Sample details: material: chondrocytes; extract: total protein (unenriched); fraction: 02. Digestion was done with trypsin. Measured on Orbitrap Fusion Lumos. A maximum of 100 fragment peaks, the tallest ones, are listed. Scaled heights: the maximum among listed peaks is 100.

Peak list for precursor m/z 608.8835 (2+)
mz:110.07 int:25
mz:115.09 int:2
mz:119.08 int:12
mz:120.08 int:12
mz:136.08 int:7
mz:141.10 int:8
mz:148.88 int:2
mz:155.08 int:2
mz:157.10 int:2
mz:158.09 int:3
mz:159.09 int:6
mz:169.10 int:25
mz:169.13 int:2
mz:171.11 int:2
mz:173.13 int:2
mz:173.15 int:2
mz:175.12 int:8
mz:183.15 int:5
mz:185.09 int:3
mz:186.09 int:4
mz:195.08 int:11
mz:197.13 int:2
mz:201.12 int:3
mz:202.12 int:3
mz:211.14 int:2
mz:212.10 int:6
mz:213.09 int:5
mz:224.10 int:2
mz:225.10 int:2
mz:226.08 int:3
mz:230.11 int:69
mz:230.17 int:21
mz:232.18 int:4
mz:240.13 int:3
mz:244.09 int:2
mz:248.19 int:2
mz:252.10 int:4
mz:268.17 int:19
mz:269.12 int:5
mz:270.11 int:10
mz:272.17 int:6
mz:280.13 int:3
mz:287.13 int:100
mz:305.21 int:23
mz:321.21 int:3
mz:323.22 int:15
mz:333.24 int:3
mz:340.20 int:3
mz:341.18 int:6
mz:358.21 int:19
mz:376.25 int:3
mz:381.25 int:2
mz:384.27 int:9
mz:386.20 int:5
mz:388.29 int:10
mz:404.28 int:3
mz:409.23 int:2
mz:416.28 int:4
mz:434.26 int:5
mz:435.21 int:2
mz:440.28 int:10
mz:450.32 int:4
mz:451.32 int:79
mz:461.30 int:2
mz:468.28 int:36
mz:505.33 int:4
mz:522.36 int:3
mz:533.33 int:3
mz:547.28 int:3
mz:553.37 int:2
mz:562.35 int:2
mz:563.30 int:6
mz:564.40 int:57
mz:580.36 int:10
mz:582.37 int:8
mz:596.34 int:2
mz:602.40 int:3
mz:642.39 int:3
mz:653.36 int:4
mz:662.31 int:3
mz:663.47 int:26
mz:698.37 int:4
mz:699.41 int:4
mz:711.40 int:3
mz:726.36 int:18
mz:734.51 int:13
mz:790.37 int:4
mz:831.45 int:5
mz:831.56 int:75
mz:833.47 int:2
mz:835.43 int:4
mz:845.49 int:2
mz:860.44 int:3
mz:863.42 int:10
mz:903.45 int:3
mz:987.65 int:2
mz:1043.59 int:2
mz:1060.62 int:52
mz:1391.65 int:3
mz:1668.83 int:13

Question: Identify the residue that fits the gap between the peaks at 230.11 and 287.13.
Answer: The observed gap, 57.02, agrees with the residue mass of glycine (G), 57.02.

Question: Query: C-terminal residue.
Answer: Lysine (K)

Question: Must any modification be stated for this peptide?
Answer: Yes, it is modified: a TMTpro tag on K9.

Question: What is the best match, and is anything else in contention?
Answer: TQGVPAVLK(tmtpro) (confidence 99%)

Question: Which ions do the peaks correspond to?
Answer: 141.10 = PA-CO internal, 157.10 = GV internal, 158.09 = QG-CO internal, 169.10 = PA internal, 169.13 = VP-CO internal, 171.11 = AV internal, 186.09 = QG internal, 197.13 = VP internal, 202.12 = a2, 212.10 = b2-H2O, 213.09 = b2-NH3, 230.11 = b2, 268.17 = VPA internal, 269.12 = b3-H2O, 270.11 = b3-NH3, 287.13 = b3, 305.21 = whole tag, 358.21 = a4, 381.25 = PAVL internal, 386.20 = b4, 416.28 = y5++, 451.32 = y1, 564.40 = y2, 653.36 = b7, 663.47 = y3, 734.51 = y4, 831.56 = y5, 987.65 = y7

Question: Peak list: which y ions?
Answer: y1, y2, y3, y4, y5 and y7.

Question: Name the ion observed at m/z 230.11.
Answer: Assignment for m/z 230.11: b2, i.e. the first 2 residues (TQ), charge 1+.

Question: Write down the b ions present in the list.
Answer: b2, b3, b4 and b7.